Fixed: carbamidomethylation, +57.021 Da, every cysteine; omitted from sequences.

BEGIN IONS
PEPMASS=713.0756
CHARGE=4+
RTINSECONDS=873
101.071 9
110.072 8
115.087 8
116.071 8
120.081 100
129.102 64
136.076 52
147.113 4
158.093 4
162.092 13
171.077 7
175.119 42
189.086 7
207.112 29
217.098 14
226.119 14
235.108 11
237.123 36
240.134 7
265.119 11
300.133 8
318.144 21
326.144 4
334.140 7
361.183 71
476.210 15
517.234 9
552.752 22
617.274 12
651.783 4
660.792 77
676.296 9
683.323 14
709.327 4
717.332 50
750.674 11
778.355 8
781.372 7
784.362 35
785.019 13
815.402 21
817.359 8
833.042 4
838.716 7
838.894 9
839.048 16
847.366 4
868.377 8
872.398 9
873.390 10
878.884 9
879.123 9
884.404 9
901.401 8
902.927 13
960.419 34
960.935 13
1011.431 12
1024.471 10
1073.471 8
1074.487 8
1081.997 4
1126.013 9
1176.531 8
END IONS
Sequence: FSTYTSDKDENKLSEASGGRAEN(+0.98)GER
Certainty: near certain
Formula: C116H181N35O49
Monoisotopic mass: 2848.2747 Da
Error: -0.5 ppm
Backbone bonds with an ion: 18 of 25
Protein: Zinc finger CCCH domain-containing protein 15 (ZC3H15, Q8WU90)
Location: 355-380
Organism: Homo sapiens
Marked peaks: 120.08: imm F, 660.79: y13^2, 361.18: y3, 136.08: imm Y, 717.33: y14^2, 175.12: y1, 237.12: int(TY-CO), 784.36: y22^3, 207.11: a2, 552.75: y11^2, 318.14: b3-H2O, 839.05: y23^3 M+1, 476.21: y4, 217.10: b2-H2O, 683.32: y19^3, 902.93: y17^2, 617.27: y12^2, 235.11: b2, 265.12: int(TY), 750.67: y21^3, 873.39: b15^2, 1024.47: y19^2, 872.40: y24^3, 517.23: y10^2, 676.30: y6, 901.40: y25^3, 1073.47: y20-NH3^2, 189.09: int(ST), 781.37: y15^2, 838.72: y23^3, 171.08: int(ST-H2O), 1082.00: y20^2, 651.78: y13-H2O^2, 158.09: y1-NH3

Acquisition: Organism of origin: Homo sapiens. Recorded for this sample: strain: primary human umbilical vein endothelial cells (HUVEC); material: cells; extract: nuclear protein fraction; treatment: untreated control; method: Q Exactive, data-dependent label-free. Cleaved with trypsin. Precursor fragmentation: HCD.